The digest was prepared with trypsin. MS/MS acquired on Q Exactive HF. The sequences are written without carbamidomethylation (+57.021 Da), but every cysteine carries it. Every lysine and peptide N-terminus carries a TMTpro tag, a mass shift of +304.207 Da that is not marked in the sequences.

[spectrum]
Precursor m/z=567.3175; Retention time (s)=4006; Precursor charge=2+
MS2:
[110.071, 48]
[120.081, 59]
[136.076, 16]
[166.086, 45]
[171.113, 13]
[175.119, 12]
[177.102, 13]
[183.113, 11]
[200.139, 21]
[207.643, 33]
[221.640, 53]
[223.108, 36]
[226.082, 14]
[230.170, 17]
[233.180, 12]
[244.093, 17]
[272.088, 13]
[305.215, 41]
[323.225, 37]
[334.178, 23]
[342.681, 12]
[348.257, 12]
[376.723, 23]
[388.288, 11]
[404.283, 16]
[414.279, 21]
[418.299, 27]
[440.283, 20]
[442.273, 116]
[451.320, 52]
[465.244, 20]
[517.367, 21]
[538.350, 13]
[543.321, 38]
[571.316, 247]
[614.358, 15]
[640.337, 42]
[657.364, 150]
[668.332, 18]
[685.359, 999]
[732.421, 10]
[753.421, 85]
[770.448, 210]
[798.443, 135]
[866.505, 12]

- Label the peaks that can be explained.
  y1 (166.086), y2 (223.108), b1 (442.273), b2 (571.316), b3 (685.359), b4 (798.443), b3-NH3 (668.332), a1 (414.279), a2 (543.321), a3 (657.364), a4 (770.448), internal-LG (171.113), internal-EN-H2O (226.082), internal-EN (244.093), H immonium (110.071), F immonium (120.081), cleaved tag (305.215)

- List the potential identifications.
  HENILGF (firm)

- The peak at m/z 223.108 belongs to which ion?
  That's y2 at m/z 223.108, in other words the last 2 residues (GF), charge 1+.

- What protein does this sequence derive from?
  Activin receptor type-1 (Acvr1, P80201), residues 259 to 265 (not unique: other genes encoding it, 6).